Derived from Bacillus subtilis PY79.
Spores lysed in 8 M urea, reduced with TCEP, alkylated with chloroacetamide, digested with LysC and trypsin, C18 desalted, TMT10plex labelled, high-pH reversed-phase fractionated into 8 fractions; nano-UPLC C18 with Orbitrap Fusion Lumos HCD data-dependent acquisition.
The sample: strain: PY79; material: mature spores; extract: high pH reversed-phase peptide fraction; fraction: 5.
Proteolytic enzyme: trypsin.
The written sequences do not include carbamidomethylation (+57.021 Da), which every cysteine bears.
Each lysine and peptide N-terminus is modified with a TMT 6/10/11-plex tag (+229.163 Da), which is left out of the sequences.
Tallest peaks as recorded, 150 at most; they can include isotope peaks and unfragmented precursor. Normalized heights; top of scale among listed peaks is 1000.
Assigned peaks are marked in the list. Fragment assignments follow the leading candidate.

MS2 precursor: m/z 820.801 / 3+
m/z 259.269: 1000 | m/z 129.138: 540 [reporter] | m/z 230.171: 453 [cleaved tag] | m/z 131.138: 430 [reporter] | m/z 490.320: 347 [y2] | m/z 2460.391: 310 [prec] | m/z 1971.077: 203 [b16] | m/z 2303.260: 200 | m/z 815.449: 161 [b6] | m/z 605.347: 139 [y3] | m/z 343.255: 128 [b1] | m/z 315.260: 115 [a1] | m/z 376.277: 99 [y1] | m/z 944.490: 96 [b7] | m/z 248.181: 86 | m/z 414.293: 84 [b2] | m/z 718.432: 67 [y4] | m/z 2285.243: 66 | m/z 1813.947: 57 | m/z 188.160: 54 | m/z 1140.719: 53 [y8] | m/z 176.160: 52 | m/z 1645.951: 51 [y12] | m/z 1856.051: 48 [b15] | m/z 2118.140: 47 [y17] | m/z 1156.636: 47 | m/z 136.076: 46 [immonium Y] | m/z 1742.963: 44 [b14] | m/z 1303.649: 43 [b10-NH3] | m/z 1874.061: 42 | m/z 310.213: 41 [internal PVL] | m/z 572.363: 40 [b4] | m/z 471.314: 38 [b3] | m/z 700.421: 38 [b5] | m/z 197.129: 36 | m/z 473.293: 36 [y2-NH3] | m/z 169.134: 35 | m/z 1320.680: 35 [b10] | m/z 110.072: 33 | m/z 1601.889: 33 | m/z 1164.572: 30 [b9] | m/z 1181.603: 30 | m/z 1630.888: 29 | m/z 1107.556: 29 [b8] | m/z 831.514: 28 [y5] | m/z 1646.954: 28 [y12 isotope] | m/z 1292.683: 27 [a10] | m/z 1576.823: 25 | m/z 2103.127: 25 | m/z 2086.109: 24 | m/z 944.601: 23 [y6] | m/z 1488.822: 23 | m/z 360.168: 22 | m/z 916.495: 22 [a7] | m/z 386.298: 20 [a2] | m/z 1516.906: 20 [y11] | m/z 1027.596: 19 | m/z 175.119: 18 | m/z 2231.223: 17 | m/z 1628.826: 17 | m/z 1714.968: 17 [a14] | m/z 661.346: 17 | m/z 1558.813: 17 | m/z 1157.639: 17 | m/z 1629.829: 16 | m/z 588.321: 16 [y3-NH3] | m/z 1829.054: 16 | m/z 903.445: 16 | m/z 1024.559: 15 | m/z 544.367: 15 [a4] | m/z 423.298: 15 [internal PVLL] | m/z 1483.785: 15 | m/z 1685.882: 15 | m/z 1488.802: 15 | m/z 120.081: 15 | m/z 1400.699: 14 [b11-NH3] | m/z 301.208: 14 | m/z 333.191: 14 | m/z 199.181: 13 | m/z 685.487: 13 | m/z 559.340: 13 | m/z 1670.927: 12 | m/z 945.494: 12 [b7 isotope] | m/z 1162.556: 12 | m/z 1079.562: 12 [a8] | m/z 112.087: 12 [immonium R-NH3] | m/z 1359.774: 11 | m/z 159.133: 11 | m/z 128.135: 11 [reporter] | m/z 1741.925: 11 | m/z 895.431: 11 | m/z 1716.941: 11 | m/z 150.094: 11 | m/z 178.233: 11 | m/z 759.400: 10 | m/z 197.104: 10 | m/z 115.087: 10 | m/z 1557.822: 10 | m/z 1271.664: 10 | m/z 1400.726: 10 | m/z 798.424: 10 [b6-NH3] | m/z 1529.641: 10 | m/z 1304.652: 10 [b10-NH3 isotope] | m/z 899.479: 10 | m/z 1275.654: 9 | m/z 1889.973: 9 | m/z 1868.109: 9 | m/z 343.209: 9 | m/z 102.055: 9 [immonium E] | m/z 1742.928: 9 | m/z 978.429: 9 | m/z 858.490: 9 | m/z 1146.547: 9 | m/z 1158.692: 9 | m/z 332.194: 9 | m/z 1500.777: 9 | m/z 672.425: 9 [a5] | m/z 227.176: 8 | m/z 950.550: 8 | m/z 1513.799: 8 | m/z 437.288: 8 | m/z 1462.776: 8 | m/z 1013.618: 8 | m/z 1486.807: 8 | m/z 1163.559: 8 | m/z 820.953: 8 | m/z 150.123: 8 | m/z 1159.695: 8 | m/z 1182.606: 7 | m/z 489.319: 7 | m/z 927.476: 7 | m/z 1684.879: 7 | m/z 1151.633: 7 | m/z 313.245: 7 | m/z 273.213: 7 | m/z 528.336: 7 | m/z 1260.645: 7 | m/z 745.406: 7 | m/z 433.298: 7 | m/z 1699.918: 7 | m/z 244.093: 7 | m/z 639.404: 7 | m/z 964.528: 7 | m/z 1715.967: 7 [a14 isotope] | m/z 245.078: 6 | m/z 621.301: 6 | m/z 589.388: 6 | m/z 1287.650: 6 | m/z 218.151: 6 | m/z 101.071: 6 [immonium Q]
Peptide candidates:
1. LAGTQDEYGRPVLLLN[+0.9840]NK: very high
PTMs: deamidation on N16
Calculated mass: 2459.3790 Da
Intensity explained: 60%
Backbone bonds with an ion: 16 of 17
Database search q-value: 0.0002
Protein's organism: Bacillus subtilis
Observed mass: 2459.381 Da